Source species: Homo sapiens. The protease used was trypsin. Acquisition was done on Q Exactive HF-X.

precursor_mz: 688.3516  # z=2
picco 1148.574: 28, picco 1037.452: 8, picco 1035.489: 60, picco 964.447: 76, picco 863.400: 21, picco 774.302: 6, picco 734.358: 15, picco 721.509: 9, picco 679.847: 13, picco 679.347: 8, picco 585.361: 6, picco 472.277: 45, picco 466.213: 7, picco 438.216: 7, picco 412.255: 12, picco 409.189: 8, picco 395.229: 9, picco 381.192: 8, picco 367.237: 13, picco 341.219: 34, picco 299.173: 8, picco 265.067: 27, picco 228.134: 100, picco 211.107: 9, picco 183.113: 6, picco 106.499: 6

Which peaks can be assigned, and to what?
472.277 [y4]; 585.361 [y5 +L]; 734.358 [y6 +C[+45.9877]]; 863.400 [y7 +E]; 964.447 [y8 +T]; 1035.489 [y9 +A]; 1148.574 [y10 +L]; 228.134 [b2 +LN]; 341.219 [b3 +L]; 412.255 [b4 +A]; 211.107 [b2-17]; 395.229 [b4-17]; 679.347 [parent-18^2]; 299.173 [int(NLA)]; 679.847 [parent-18^2 isotope]

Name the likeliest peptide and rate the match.
LNLATEC[+45.9877]LPLDK
Posterior probability: 99%
Lower-ranked matches: none found

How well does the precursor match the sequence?
The error is 0.0 ppm, given a calculated m/z of 688.3516.

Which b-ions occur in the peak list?
b2, b3 and b4.